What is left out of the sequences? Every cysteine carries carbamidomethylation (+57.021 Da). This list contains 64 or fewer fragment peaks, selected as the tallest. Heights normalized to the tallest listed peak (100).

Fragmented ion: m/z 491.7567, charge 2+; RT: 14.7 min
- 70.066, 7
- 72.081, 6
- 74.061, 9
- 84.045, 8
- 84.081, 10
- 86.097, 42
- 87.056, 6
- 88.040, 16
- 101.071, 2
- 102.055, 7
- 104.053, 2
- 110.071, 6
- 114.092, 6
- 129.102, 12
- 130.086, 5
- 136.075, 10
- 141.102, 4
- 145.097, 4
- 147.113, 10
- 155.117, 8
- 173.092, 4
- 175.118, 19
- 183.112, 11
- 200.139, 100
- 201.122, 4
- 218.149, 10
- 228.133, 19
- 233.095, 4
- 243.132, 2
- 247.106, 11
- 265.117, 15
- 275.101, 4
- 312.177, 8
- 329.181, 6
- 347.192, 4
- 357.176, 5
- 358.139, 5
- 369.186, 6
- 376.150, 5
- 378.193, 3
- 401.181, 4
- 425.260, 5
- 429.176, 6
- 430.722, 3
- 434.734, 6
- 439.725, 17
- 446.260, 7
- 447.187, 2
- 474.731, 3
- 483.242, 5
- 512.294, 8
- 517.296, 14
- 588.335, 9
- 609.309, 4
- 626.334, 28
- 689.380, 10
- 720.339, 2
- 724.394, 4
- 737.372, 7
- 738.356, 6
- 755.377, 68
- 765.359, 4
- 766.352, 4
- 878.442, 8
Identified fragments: 175.118 (y_1+), 312.177 (y_2+), 425.260 (y_3+), 512.294 (y_4+), 626.334 (y_5+), 755.377 (y_6+), 378.193 (y_6++), 434.734 (y_7++), 228.133 (b_2+), 357.176 (b_3+), 609.309 (y_5-NH3+), 737.372 (y_6-H2O+), 738.356 (y_6-NH3+), 369.186 (y_6-H2O++), 87.056 (a_1+), 200.139 (a_2+), 329.181 (a_3+), 483.242 (prec-NH3++), 183.112 (int SL-H2O), 201.122 (int SL), 243.132 (int IE), 84.045 (imm(E-H2O)), 86.097 (imm(L/I)), 102.055 (imm(E)), 110.071 (imm(H))
Candidates, best first:
* NIENSLHR [99%]
Monoisotopic mass: 981.4992 Da; Share of listed intensity explained: 59%; Bond coverage: 7 of 7; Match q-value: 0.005; Residues whose order the peaks leave open: none

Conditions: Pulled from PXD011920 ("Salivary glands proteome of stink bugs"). Recorded for this sample: material: salivary glands (mature females); extract: soluble protein, trypsin digest. The enzyme used for digestion was trypsin. The measurements were made on Q Exactive Plus.